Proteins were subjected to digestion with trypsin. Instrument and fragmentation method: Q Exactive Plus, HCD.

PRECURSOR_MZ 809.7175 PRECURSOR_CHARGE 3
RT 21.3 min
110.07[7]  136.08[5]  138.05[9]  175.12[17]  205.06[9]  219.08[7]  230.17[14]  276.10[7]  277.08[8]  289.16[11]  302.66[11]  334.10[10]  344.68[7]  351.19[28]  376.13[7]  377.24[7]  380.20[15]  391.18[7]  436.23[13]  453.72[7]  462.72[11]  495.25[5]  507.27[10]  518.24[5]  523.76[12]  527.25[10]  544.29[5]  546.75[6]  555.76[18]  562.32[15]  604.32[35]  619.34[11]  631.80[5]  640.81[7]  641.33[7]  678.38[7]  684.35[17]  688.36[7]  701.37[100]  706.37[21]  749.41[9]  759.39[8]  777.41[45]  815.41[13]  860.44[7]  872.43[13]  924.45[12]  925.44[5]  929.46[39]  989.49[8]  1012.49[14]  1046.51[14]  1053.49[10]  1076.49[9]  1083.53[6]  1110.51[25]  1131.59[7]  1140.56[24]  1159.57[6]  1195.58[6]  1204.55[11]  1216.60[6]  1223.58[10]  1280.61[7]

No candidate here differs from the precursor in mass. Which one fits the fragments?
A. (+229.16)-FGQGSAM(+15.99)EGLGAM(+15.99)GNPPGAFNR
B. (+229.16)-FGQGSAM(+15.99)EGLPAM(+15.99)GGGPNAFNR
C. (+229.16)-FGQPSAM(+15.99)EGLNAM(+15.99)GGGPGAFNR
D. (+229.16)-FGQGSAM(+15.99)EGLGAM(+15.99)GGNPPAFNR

D: (+229.16)-FGQGSAM(+15.99)EGLGAM(+15.99)GGNPPAFNR. Count of matched b and y ions: 18 for A, 14 for B, 6 for C and 23 for D.

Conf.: 99%
Explained peaks:
y(1) 175.12
internal M(+15.99)G 205.06
internal AM(+15.99) 219.08
cleaved tag 230.17
internal GAM(+15.99) 276.10
internal M(+15.99)E 277.08
y(2) 289.16
y(5)(2+) 302.66
internal M(+15.99)EG 334.10
y(6)(2+) 351.19
internal M(+15.99)GGN 376.13
b(1) 377.24
y(3) 436.23
y(4) 507.27
b(3) 562.32
y(5) 604.32
b(4) 619.34
a(5) 678.38
y(6)-NH3 684.35
b(5)-H2O 688.36
y(6) 701.37
b(5) 706.37
a(6) 749.41
b(6) 777.41
y(7) 815.41
b(7)-CH4SO 860.44
y(8) 872.43
b(7) 924.45
y(9) 929.46
b(8)-CH4SO 989.49
y(10)-CH4SO 1012.49
b(9)-CH4SO 1046.51
b(8) 1053.49
y(10) 1076.49
y(11)-CH4SO 1083.53
b(9) 1110.51
y(12)-CH4SO 1140.56
y(12) 1204.55
b(10) 1223.58
b(11) 1280.61